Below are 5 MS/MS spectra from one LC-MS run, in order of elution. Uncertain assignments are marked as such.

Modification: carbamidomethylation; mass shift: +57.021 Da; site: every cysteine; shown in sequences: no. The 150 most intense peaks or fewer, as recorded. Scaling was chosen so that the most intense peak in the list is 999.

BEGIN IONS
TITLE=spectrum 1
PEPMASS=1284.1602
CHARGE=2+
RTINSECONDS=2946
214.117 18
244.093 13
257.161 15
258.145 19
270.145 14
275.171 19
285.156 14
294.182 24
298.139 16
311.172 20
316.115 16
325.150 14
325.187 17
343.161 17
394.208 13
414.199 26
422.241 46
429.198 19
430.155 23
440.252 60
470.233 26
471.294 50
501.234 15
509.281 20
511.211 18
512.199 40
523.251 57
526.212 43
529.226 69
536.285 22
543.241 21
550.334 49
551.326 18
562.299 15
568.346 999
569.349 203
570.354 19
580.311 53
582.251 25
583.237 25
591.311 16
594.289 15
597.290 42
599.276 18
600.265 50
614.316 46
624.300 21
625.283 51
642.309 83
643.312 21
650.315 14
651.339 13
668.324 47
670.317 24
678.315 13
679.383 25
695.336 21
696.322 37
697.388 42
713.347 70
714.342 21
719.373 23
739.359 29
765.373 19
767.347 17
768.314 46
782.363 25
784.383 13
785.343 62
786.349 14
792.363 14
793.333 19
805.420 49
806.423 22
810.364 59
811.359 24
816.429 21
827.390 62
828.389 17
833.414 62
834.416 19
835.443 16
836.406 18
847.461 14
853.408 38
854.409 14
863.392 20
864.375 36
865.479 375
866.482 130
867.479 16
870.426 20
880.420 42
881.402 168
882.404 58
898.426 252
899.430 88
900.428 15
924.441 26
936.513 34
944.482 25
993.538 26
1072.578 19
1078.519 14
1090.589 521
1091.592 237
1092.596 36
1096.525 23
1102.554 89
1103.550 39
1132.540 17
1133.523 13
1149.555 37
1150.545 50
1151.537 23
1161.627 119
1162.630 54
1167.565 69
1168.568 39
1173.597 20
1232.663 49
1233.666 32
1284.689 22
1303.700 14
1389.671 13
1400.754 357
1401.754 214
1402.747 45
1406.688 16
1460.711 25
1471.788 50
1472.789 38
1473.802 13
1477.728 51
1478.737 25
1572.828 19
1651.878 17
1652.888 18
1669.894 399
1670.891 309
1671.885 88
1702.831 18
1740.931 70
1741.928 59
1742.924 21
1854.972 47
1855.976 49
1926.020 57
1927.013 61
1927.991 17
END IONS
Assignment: LN[Deamidated]AENVANAPTAPAAAPGAPAEPPVQK
Assignment confidence: 0.95
Formula: C112H179N31O38; Bond coverage: 20 of 26; Protein: DSBA-like thioredoxin domain protein (MXAN_3206, Q1D7G6); Organism: Myxococcus xanthus
Peak labels: y2 at 275.171 | y4 at 471.294 | y5 at 568.346 | y6 at 697.388 | y8 at 865.479 | y9 at 936.513 | y10 at 993.538 | y11 at 1090.589 | y12 at 1161.627 | y13 at 1232.663 | y14 at 1303.700 | y15 at 1400.754 | y16 at 1471.788 | y17 at 1572.828 | y18 at 1669.894 | y18++ at 835.443 | y19 at 1740.931 | y20 at 1854.972 | y21 at 1926.020 | b4 at 429.198 | b5 at 543.241 | b6 at 642.309 | b7 at 713.347 | b8 at 827.390 | b9 at 898.426 | b11 at 1096.525 | b12 at 1167.565 | b15 at 1406.688 | b16 at 1477.728 | b19 at 1702.831 | y2-H2O at 257.161 | y2-NH3 at 258.145 | y6-H2O at 679.383 | y8-H2O at 847.461 | y11-H2O at 1072.578 | y18-H2O at 1651.878 | b5-NH3 at 526.212 | b6-H2O at 624.300 | b6-NH3 at 625.283 | b7-H2O at 695.336 | b7-NH3 at 696.322 | b8-NH3 at 810.364 | b9-H2O at 880.420 | b9-NH3 at 881.402 | b11-H2O at 1078.519 | b12-H2O at 1149.555 | b12-NH3 at 1150.545 | b15-NH3 at 1389.671 | b16-NH3 at 1460.711 | a6 at 614.316 | a9 at 870.426 | int(NV) at 214.117 | int(EN) at 244.093 | int(APT) at 270.145 | int(NVA) at 285.156 | int(PPV) at 294.182 | int(PAE) at 298.139 | int(APAA) at 311.172 | int(N[Deamidated]AE) at 316.115 | int(ENV-H2O) at 325.150 | int(PVQ) at 325.187 | int(ENV) at 343.161 | int(PGAPA) at 394.208 | int(AENV) at 414.199 | int(PPVQ) at 422.241 | int(N[Deamidated]AEN) at 430.155 | int(PGAPAE) at 523.251 | int(PAEPPV) at 591.311 | y5 13C at 569.349 | y5 13C2 at 570.354 | b6 13C at 643.312 | b8 13C at 828.389 | y8 13C at 866.482 | y8 13C2 at 867.479 | b9-NH3 13C at 882.404 | b9 13C at 899.430 | b9 13C2 at 900.428 | y11 13C at 1091.592 | y11 13C2 at 1092.596 | y12 13C at 1162.630 | b12 13C at 1168.568 | y13 13C at 1233.666 | y15 13C at 1401.754 | y15 13C2 at 1402.747 | y16 13C at 1472.789 | y16 13C2 at 1473.802 | b16 13C at 1478.737 | y18-H2O 13C at 1652.888 | y18 13C at 1670.891 | y18 13C2 at 1671.885 | y19 13C at 1741.928 | y19 13C2 at 1742.924 | y20 13C at 1855.976 | y21 13C at 1927.013

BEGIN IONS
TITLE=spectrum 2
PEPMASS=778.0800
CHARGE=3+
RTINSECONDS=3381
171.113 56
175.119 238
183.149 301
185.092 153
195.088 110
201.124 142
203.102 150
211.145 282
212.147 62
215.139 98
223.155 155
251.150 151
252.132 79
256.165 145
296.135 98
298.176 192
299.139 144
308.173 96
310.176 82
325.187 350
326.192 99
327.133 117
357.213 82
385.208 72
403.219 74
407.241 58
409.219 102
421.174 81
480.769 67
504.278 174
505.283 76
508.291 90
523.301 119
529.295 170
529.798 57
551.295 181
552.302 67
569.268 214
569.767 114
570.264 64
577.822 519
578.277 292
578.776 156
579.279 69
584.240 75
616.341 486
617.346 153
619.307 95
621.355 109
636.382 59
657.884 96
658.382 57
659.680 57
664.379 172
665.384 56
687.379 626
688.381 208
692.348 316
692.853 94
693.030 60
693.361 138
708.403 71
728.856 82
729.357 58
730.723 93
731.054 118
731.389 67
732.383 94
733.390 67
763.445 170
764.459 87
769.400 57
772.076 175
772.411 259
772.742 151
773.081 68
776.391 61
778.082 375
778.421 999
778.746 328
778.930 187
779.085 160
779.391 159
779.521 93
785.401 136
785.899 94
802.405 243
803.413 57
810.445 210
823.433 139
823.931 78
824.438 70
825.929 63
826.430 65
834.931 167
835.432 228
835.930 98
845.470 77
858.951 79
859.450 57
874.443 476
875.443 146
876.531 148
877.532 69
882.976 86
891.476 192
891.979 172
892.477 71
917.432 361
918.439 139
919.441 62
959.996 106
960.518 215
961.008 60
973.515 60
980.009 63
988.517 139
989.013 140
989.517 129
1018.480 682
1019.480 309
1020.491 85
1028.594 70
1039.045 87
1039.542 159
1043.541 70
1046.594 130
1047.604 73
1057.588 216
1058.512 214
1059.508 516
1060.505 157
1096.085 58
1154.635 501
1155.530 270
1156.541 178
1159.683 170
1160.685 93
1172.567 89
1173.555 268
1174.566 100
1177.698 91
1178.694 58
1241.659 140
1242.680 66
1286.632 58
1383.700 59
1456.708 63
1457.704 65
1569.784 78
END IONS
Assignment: AALTGHLVLSTLHTN[Deamidated]DAPGTVSR
Assignment confidence: 0.99
Formula: C100H166N30O34; Bond coverage: 15 of 22; Protein: Type IV pilus assembly ATPase PilB (pilB, Q1D098); Organism: Myxococcus xanthus
Peak labels: y1 at 175.119 | y6 at 616.341 | y7 at 687.379 | y8 at 802.405 | y9 at 917.432 | y10 at 1018.480 | y11 at 1155.530 | y11++ at 578.277 | y14 at 1456.708 | y14++ at 728.856 | y15 at 1569.784 | y15++ at 785.401 | y16++ at 834.931 | y17++ at 891.476 | y18++ at 959.996 | y19++ at 988.517 | y20++ at 1039.045 | y20+++ at 693.030 | y21+++ at 730.723 | b3 at 256.165 | b4 at 357.213 | b6 at 551.295 | b7 at 664.379 | b8 at 763.445 | b9 at 876.531 | b12 at 1177.698 | b13++ at 657.884 | b14++ at 708.403 | b16++ at 823.433 | b17++ at 858.951 | y11-H2O++ at 569.268 | y15-H2O++ at 776.391 | y16-H2O++ at 825.929 | y19-NH3++ at 980.009 | b11-H2O at 1046.594 | b12-H2O at 1159.683 | a6 at 523.301 | a7 at 636.382 | precursor-H2O+++ at 772.076 | precursor+++ at 778.082 | int(GH) at 195.088 | int(LS) at 201.124 | int(LT) at 215.139 | int(HL-CO) at 223.155 | int(HL) at 251.150 | int(TGH) at 296.135 | int(GHL) at 308.173 | int(GHLV) at 407.241 | int(LTGH) at 409.219 | b6 13C at 552.302 | y11-H2O++ 13C at 569.767 | y11-H2O++ 13C2 at 570.264 | y11++ 13C at 578.776 | y11++ 13C2 at 579.279 | y6 13C at 617.346 | b13++ 13C at 658.382 | b7 13C at 665.384 | y7 13C at 688.381 | y20+++ 13C at 693.361 | y14++ 13C at 729.357 | y21+++ 13C at 731.054 | y21+++ 13C2 at 731.389 | precursor-H2O+++ 13C at 772.411 | precursor-H2O+++ 13C2 at 772.742 | precursor-H2O+++ 13C3 at 773.081 | precursor+++ 13C at 778.421 | y15++ 13C at 785.899 | y8 13C at 803.413 | b16++ 13C at 823.931 | b16++ 13C2 at 824.438 | y16-H2O++ 13C at 826.430 | y16++ 13C at 835.432 | y16++ 13C2 at 835.930 | b17++ 13C at 859.450 | b9 13C at 877.532 | y17++ 13C at 891.979 | y17++ 13C2 at 892.477 | y9 13C at 918.439 | y9 13C2 at 919.441 | y19++ 13C at 989.013 | y19++ 13C2 at 989.517 | y10 13C at 1019.480 | y10 13C2 at 1020.491 | y20++ 13C at 1039.542 | b11-H2O 13C at 1047.604 | y11 13C at 1156.541 | b12-H2O 13C at 1160.685 | b12 13C at 1178.694 | y14 13C at 1457.704

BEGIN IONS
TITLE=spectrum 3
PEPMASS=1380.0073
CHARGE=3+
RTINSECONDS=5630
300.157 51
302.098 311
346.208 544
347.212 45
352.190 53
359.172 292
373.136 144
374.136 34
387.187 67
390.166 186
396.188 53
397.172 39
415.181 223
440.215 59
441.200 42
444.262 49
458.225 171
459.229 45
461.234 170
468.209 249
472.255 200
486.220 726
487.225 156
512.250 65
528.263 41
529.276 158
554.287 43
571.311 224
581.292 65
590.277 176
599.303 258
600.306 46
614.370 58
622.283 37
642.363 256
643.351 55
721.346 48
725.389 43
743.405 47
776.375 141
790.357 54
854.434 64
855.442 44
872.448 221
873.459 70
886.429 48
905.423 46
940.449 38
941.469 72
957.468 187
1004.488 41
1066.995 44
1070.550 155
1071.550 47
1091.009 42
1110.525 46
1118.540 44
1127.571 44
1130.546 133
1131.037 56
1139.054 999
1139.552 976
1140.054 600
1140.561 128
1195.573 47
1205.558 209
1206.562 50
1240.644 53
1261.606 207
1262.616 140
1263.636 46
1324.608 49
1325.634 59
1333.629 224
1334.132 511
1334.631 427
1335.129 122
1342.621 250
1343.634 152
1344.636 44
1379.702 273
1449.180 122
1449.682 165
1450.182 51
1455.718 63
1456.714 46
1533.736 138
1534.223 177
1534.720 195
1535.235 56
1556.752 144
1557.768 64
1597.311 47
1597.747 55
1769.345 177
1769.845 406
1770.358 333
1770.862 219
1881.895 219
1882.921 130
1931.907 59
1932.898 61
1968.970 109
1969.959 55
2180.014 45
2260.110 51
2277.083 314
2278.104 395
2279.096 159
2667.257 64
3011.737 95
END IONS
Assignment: ALN[Deamidated]GEIPNFIGITEPYEPPNSPEVTIHSNVESVEDGAAK with an M+2 precursor
Assignment confidence: 0.90
Formula: C182H279N45O65; Bond coverage: 23 of 38; Protein: Adenylyl-sulfate kinase (MXAN_4064, Q1D531); Organism: Myxococcus xanthus
Peak labels: y4 at 346.208 | y5 at 461.234 | y6 at 590.277 | y8 at 776.375 | y9 at 905.423 | y10 at 1004.488 | y11 at 1118.540 | y12 at 1205.558 | y13 at 1342.621 | y14 at 1455.718 | y15 at 1556.752 | y18 at 1881.895 | y18++ at 941.469 | y19 at 1968.970 | y21 at 2180.014 | y22 at 2277.083 | y22++ at 1139.054 | y25++ at 1333.629 | y29++ at 1533.736 | y33++ at 1769.345 | b3 at 300.157 | b5 at 486.220 | b6 at 599.303 | b9 at 957.468 | b10 at 1070.550 | b11 at 1127.571 | b12 at 1240.644 | y13-H2O at 1324.608 | y22-NH3++ at 1130.546 | b5-H2O at 468.209 | b6-H2O at 581.292 | b9-NH3 at 940.449 | a5 at 458.225 | a6 at 571.311 | int(N[Deamidated]GE) at 302.098 | int(PNF) at 359.172 | int(EDGA) at 373.136 | int(EPY) at 390.166 | int(PPNS) at 396.188 | int(LN[Deamidated]GE) at 415.181 | int(IPNF) at 472.255 | int(PNFIG) at 529.276 | int(PPNSPE) at 622.283 | int(PNFIGI) at 642.363 | y4 13C at 347.212 | int(EDGA) 13C at 374.136 | a5 13C at 459.229 | b5 13C at 487.225 | b6 13C at 600.306 | b10 13C at 1071.550 | y22++ 13C at 1139.552 | y22++ 13C2 at 1140.054 | y22++ 13C3 at 1140.561 | y12 13C at 1206.562 | y25++ 13C at 1334.132 | y25++ 13C2 at 1334.631 | y25++ 13C3 at 1335.129 | y13 13C at 1343.634 | y13 13C2 at 1344.636 | y14 13C at 1456.714 | y15 13C at 1557.768 | y33++ 13C at 1769.845 | y33++ 13C2 at 1770.358 | y33++ 13C3 at 1770.862 | y19 13C at 1969.959 | y22 13C at 2278.104 | y22 13C2 at 2279.096

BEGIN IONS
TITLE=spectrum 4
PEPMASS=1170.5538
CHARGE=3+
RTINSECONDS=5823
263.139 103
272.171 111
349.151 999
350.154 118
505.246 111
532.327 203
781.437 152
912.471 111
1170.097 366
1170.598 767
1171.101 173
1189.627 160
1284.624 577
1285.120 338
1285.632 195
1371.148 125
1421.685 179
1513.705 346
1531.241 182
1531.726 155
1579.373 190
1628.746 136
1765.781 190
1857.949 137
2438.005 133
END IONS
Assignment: NAYVGYTATPFANIFIHDAGQTDEHGADLFPR with an M+1 precursor
Assignment confidence: 0.80
Next best: NAYVGYTATPFAN[Deamidated]IFIHDAGQTDEHGADLFPR 0.05
Either deamidation, or the instrument picked a heavier isotope.
Protein: Putative endonuclease Z1 domain-containing protein (MXAN_3602, Q1D6D3); Organism: Myxococcus xanthus
Peak labels (top candidate): y2 at 272.171 | y4 at 532.327 | y8 at 912.471 | y14 at 1513.705 | y15 at 1628.746 | y16 at 1765.781 | y23++ at 1284.624 | y28++ at 1531.241 | b3 at 349.151 | b5 at 505.246 | int(YV) at 263.139 | b3 13C at 350.154 | y23++ 13C at 1285.120 | y23++ 13C2 at 1285.632

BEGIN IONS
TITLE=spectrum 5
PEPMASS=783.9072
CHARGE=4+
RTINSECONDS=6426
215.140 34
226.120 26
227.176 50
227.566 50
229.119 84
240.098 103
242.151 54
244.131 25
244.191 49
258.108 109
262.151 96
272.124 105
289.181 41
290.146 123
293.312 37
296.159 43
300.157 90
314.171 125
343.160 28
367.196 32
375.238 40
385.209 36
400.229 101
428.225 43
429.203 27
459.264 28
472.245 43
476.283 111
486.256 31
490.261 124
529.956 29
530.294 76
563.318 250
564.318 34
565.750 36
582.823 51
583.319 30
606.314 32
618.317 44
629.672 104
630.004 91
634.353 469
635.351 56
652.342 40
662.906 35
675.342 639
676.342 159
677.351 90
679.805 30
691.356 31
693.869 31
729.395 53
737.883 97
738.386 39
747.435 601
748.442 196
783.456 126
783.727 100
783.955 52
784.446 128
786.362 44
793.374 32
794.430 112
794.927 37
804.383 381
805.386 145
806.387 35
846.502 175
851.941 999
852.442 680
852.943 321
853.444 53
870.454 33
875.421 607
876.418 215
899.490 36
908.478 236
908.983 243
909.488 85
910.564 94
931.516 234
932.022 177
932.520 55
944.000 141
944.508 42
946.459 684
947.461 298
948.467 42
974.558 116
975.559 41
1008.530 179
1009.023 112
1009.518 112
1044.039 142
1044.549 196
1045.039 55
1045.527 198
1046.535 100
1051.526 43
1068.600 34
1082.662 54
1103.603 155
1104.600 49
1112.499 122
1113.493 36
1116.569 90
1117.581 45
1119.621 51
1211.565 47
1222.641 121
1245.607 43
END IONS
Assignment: RVGDQDKLFGSVTALDIAEAVAAEGQSIDR with an M+1 precursor
Assignment confidence: 0.99
Formula: C133H219N39O48; Bond coverage: 16 of 29; Protein: Large ribosomal subunit protein bL9 (rplI, Q1D289); Organism: Myxococcus xanthus
Peak labels: y2 at 290.146 | y4 at 490.261 | y5 at 618.317 | y6 at 675.342 | y7 at 804.383 | y8 at 875.421 | y9 at 946.459 | y10 at 1045.527 | y12 at 1245.607 | b4 at 428.225 | b10 at 1116.569 | b14++ at 737.883 | b15++ at 794.430 | b15+++ at 529.956 | b16++ at 851.941 | b17++ at 908.478 | b18++ at 944.000 | b18+++ at 629.672 | b19++ at 1008.530 | b20++ at 1044.039 | y4-H2O at 472.245 | y24-NH3++ at 1222.641 | a4 at 400.229 | int(LD) at 229.119 | int(AEG-H2O) at 240.098 | int(AVA) at 242.151 | int(DK) at 244.131 | int(AEG) at 258.108 | int(VGD) at 272.124 | int(IAE-H2O) at 296.159 | int(ALD) at 300.157 | int(IAE) at 314.171 | int(IAEA) at 385.209 | b15+++ 13C at 530.294 | b18+++ 13C at 630.004 | y6 13C at 676.342 | y6 13C2 at 677.351 | b14++ 13C at 738.386 | b15++ 13C at 794.927 | y7 13C at 805.386 | y7 13C2 at 806.387 | b16++ 13C at 852.442 | b16++ 13C2 at 852.943 | b16++ 13C3 at 853.444 | y8 13C at 876.418 | b17++ 13C at 908.983 | b17++ 13C2 at 909.488 | b18++ 13C at 944.508 | y9 13C at 947.461 | y9 13C2 at 948.467 | b19++ 13C at 1009.023 | b19++ 13C2 at 1009.518 | b20++ 13C at 1044.549 | y10 13C at 1046.535 | b10 13C at 1117.581

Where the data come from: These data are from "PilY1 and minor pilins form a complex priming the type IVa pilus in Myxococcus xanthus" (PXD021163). The sample was sourced from Myxococcus xanthus DK 1622. Sample details: strain: DK1622 derivative. Digestion was done with trypsin. Spectra from Q Exactive.